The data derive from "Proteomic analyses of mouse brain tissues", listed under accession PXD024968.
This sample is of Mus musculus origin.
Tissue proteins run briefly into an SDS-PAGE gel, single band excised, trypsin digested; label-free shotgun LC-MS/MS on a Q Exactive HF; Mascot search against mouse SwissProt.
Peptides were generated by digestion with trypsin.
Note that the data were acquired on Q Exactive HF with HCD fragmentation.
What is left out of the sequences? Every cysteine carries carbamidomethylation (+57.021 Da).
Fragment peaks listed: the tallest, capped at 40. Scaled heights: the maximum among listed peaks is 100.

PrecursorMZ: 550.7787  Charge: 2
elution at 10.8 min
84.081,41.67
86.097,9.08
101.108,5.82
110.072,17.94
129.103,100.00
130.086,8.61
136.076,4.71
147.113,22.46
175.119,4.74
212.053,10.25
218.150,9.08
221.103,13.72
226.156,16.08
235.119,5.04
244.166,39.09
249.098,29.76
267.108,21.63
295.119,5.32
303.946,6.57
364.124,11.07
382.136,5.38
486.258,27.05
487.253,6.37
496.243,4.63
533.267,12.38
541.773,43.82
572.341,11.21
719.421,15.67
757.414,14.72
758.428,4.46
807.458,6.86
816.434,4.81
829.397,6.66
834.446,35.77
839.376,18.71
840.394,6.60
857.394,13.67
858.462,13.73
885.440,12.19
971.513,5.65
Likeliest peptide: EHDFRTAPK
Estimated probability: 99%
Theoretical neutral mass: 1099.5411 Da; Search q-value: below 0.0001; Protein match: Myosin-binding protein C, fast-type (Mybpc2, Q5XKE0); Neutral mass: 1099.543 Da
Annotation:
147.11	y1 +K
244.17	y2 +P
719.42	y6
834.45	y7 +D
971.51	y8 +H
486.26	y8++
267.11	b2 +EH
382.14	b3 +D
857.39	b7
129.10	y1-H2O
130.09	y1-NH3
226.16	y2-H2O
816.43	y7-H2O
249.10	b2-H2O
364.12	b3-H2O
839.38	b7-H2O
829.40	a7
541.77	precursor-H2O++
84.08	immonium K-NH3
101.11	immonium K
110.07	immonium H